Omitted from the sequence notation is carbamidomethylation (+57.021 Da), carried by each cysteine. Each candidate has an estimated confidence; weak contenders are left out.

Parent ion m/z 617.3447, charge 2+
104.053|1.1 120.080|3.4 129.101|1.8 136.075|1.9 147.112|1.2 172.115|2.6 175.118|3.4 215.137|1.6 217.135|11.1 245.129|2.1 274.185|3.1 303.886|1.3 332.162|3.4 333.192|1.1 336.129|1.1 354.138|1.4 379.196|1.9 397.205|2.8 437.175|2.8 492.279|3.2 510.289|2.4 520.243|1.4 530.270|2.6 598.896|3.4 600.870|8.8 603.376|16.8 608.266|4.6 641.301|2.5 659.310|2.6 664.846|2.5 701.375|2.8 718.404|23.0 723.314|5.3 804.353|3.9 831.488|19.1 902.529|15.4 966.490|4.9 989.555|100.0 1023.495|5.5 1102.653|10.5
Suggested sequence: MLSAIDTLLTR, 0.99
PTMs: none | Calculated mass: 1232.6799 Da | Matched intensity: 69% | Bonds covered: 6 of 10 | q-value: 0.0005 | Protein match: Uncharacterized protein (PPAR00522_LOCUS9424, A0A7S0YCR5) | Neutral mass: 1232.675 Da | Order not fixed by the main ion series: M1-L2, T7-T10
Annotated peaks: Imm-M 104.053, y(1) 175.118, internal TL 215.137, a(2) 217.135, b(2) 245.129, b(3) 332.162, y(5) 603.376, y(6)-NH3 701.375, y(6) 718.404, y(7) 831.488, y(8) 902.529, y(9) 989.555

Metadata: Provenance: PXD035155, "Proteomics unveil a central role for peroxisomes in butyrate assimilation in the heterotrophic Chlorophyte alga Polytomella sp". Source organism: Polytomella sp. SAG 198.80. Sample details: strain: SAG 198.80; material: cells; medium: HAP medium with acetate (1 gC/L); time: exponential growth phase. Protease: trypsin. Spectrometer: Q Exactive HF.